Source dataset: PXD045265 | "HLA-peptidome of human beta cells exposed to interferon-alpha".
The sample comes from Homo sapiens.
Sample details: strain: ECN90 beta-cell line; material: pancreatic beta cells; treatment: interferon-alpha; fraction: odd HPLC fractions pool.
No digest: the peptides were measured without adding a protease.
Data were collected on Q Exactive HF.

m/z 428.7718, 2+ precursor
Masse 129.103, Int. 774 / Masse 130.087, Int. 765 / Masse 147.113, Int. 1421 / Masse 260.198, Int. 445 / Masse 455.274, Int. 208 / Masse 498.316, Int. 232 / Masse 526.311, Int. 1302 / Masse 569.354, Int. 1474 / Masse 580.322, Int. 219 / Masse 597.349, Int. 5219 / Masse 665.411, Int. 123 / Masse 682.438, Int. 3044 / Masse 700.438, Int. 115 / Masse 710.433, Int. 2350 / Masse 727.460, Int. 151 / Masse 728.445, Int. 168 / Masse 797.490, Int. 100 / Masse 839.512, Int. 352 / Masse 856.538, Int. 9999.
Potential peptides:
#1 RLAGGAAIK	very high, 98%
Mods: none
Formula: C37H69N13O10
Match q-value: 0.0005
Protein: Heterogeneous nuclear ribonucleoprotein D-like (HNRNPDL, O14979)
Organism: Homo sapiens
Order taken from the database: L2-G5
Ion assignments: y(1) at 147.113 | y(2) at 260.198 | y(8) at 700.438 | b(5) at 455.274 | b(6) at 526.311 | b(7) at 597.349 | b(8) at 710.433 | y(1)-H2O at 129.103 | y(1)-NH3 at 130.087 | b(7)-NH3 at 580.322 | a(6) at 498.316 | a(7) at 569.354 | a(8) at 682.438 | prec at 856.538